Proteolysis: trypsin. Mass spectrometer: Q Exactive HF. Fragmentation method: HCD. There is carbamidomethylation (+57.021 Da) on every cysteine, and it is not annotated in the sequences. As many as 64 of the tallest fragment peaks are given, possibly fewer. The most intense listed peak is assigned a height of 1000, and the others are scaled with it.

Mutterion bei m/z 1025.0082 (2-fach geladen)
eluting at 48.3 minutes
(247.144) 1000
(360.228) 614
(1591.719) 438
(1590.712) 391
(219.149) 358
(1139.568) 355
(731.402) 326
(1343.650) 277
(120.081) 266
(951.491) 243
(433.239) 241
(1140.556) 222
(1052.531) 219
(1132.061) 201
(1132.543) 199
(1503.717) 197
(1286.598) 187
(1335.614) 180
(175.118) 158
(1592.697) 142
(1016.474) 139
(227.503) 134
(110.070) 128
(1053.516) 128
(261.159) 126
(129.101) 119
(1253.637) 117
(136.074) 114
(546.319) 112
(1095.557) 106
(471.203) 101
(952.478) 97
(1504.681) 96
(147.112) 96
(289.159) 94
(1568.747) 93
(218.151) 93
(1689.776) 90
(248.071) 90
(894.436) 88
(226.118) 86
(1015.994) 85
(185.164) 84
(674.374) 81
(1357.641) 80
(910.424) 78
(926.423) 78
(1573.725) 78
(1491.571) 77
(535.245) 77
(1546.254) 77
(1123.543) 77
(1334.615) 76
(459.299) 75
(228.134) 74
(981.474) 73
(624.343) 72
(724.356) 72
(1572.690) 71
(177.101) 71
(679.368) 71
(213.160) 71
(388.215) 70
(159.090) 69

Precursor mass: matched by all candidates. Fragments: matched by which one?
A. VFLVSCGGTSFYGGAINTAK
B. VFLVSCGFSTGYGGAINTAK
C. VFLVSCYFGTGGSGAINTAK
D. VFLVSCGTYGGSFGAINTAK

B fits best. b and y ions matched in the spectrum: 13 for A, 16 for B, 13 for C and 12 for D.

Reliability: 99%
Ions assigned: y1 +K (147.112); y2 +A (218.151); y4 +NT (433.239); y7 +GAI (674.374); y8 +G (731.402); y10 +GY (951.491); y11 +T (1052.531); y12 +S (1139.568); y14 +GF (1343.650); y16 +SC (1590.712); y17 +V (1689.776); b2 +VF (247.144); b3 +L (360.228); b4 +V (459.299); b5 +S (546.319); b15 (1503.717); y1-H2O (129.101); y16-H2O (1572.690); y16-NH3 (1573.725); b13-H2O (1357.641); a2 (219.149); prec-H2O++ (1015.994); internal LV-CO (185.164); internal LV (213.160); internal IN (228.134); internal SC (248.071); internal FL (261.159); immonium F (120.081); immonium Y (136.074); y16 13C (1591.719)